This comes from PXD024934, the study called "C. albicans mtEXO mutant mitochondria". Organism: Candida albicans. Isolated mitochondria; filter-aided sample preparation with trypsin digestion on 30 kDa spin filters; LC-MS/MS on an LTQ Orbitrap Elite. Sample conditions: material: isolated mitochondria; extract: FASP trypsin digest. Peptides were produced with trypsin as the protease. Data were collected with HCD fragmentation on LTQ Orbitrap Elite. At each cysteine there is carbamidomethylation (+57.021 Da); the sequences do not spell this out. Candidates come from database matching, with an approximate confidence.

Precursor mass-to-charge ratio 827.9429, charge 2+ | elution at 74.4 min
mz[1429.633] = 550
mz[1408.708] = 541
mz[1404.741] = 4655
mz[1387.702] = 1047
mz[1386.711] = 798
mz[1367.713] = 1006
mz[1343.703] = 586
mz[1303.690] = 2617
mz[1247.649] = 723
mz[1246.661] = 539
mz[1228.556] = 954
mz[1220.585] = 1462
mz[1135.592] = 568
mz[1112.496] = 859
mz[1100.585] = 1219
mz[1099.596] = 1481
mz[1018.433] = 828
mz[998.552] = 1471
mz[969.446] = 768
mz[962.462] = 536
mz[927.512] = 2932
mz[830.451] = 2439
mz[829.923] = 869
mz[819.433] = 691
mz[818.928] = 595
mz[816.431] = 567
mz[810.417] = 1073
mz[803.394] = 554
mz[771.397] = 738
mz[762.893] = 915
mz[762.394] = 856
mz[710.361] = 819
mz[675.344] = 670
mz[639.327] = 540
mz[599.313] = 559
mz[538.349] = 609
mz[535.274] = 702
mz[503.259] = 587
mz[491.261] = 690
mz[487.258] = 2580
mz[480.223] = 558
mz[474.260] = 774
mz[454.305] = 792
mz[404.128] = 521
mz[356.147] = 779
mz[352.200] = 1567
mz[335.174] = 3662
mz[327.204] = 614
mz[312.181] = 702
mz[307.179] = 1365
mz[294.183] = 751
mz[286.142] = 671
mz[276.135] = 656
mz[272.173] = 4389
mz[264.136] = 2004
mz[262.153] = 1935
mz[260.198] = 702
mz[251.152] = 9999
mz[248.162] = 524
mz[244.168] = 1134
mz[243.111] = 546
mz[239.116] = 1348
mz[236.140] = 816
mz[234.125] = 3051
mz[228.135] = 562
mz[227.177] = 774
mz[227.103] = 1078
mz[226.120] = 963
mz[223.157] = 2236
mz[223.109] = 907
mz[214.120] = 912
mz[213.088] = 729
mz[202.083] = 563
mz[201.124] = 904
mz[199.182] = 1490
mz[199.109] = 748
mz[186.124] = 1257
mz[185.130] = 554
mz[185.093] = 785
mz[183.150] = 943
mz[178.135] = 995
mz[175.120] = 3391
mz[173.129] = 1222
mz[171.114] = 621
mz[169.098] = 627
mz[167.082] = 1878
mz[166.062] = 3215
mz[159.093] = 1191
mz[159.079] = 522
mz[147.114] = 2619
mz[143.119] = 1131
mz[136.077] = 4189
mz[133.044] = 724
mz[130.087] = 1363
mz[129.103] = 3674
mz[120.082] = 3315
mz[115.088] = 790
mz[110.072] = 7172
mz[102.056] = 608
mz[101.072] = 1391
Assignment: LHTGFTAPYEIIHR
P(correct): 0.99
Modifications: none
Molecular formula: C77H115N21O20
Explained intensity: 45%
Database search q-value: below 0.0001
Order taken from the database: Y9-E10
Peak annotations:
251.152 b2
110.072 immonium H
1404.741 y12
136.077 immonium Y
175.120 y1
120.082 immonium F
927.512 y7
1303.690 y11
830.451 y6
223.157 a2
352.200 b3
199.182 internal II-CO
1099.596 y9
998.552 y8
239.116 internal HT
1387.702 y12-NH3
762.893 y13-NH3(2+)
762.394 y13-H2O(2+)
710.361 b7-H2O
1386.711 y12-H2O
227.177 internal II
771.397 y13(2+)
312.181 y2
819.433 precursor-NH3(2+)
491.261 y8-NH3(2+)
169.098 internal AP
538.349 y4
102.056 immonium E
818.928 precursor-H2O(2+)
1343.703 b12
639.327 b6-H2O
1246.661 y10
159.079 internal TG